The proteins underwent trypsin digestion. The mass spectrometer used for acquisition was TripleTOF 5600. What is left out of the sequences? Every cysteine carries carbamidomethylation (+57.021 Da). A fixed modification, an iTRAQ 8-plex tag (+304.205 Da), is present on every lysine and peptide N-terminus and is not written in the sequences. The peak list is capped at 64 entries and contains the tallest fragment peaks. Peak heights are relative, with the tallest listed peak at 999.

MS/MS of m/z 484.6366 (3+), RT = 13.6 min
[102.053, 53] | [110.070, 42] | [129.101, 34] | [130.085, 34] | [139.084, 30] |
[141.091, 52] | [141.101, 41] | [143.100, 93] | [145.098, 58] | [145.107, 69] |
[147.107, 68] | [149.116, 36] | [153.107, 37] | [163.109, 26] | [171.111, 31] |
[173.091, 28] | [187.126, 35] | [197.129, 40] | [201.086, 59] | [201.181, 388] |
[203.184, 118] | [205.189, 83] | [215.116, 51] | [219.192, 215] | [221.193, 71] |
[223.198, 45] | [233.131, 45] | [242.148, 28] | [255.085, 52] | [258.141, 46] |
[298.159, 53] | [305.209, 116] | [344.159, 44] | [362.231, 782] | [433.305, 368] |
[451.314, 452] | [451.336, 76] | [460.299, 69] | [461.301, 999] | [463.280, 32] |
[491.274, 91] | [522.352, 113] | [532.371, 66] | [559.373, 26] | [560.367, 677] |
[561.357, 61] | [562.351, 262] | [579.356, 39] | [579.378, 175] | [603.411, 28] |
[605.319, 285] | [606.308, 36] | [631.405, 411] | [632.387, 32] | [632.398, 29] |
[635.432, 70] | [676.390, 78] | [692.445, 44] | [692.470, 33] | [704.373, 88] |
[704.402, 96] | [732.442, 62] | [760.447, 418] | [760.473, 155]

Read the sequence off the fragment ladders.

Since the precursor at m/z 484.6366 has charge 3+, its neutral mass is 1450.888 Da.

y series from the C-terminal end, starting value H2O + H+ (19.018):
y1 451.314: +432.296 = K(+304.21)
y2 579.378: +128.064 = Q
y3 692.470: +113.092 = L/I
MH+ minus the last y ion: 759.43 = a stretch that the mass alone does not identify

Reading from the N-terminal end, the b series starts at a proton (1.007):
b1 362.231: +361.224 = G with the terminal +304.21
b2 461.301: +99.070 = V
b3 560.367: +99.066 = V
b4 631.405: +71.038 = A
b5 760.447: +129.042 = E
Whole peptide (MH+, less water) minus the last b ion: 673.44 = a stretch that the mass alone does not identify

So the match is GVVAEIQK, and its mass works out to 1450.897 Da. Note that the steps do not separate L from I.

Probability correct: 0.99
Assigned peaks: 102.053 = imm E; 171.111 = VA internal; 173.091 = AE-CO internal; 201.086 = AE internal; 242.148 = IQ internal; 305.209 = tag ion; 362.231 = b1; 433.305 = a2; 451.314 = y1; 461.301 = b2; 532.371 = a3; 560.367 = b3; 562.351 = y2-NH3; 579.378 = y2; 603.411 = a4; 631.405 = b4; 692.470 = y3; 760.447 = b5